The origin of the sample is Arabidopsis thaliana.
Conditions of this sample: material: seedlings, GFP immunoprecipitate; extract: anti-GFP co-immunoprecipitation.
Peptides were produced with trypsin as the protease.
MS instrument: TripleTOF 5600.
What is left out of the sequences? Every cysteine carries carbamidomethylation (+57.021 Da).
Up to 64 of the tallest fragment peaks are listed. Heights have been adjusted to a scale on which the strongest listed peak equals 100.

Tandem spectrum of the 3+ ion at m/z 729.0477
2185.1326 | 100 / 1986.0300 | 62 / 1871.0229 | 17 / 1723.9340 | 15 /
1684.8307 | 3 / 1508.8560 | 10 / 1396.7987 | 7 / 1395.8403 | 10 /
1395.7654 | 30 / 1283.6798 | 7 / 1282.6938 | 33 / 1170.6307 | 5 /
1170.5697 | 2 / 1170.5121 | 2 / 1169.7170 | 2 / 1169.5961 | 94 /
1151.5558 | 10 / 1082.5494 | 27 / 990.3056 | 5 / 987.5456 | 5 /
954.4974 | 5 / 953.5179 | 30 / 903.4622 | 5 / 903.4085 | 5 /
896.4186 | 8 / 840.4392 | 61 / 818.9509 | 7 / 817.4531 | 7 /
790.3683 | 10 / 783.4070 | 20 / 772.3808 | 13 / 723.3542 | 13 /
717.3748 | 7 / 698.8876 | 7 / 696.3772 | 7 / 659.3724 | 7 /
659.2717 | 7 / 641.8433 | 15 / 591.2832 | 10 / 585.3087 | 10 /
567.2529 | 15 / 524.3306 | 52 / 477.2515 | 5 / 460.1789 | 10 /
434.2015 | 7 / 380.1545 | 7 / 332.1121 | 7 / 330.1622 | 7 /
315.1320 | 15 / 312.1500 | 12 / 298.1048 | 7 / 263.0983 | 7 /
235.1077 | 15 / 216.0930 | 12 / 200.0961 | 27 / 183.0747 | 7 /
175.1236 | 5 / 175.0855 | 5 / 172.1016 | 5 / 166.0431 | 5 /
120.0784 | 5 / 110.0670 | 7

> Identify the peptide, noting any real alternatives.
AQDFSQILISEIGSGDHLVR, 99%

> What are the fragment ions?
2185.1326 = precursor; 1169.5961 = y11; 1986.0300 = y18; 840.4392 = y8; 524.3306 = y4; 1282.6938 = y12; 1395.7654 = y13; 953.5179 = y9; 1082.5494 = y10; 783.4070 = y7; 1871.0229 = y17; 235.1077 = int. FS; 315.1320 = b3; 641.8433 = y12 2+; 1723.9340 = y16; 585.3087 = y11 2+; 790.3683 = b7; 1508.8560 = y14; 183.0747 = b2-NH3; 298.1048 = b3-NH3; 659.2717 = b6-H2O; 696.3772 = y6; 818.9509 = y15 2+; 120.0784 = F immonium; 903.4622 = b8